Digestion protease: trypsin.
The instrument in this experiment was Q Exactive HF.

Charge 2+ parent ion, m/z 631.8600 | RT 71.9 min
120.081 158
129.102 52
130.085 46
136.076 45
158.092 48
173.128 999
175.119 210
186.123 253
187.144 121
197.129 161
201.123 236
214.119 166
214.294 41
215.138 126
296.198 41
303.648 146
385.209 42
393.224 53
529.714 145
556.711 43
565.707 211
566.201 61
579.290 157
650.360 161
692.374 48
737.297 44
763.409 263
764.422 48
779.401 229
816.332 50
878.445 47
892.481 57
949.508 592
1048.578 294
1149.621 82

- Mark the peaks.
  {"Y immonium": 136.076, "y1-NH3+": 158.092, "y1+": 175.119, "a2+": 187.144, "b2-H2O+": 197.129, "b2+": 215.138, "b3-H2O+": 296.198, "y5+": 650.360, "y6+": 779.401, "y7+": 892.481, "y8+": 949.508, "y9+": 1048.578, "y10+": 1149.621}

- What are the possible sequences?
  ITVGLEQYALR
Est. probability: 0.99

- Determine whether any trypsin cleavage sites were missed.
  It has none.

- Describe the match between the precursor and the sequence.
  Calculated m/z 631.8588 implies an error of +1.9 ppm.

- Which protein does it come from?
  Mannose-6-phosphate isomerase (pmi, Q59935), residues 276 to 286.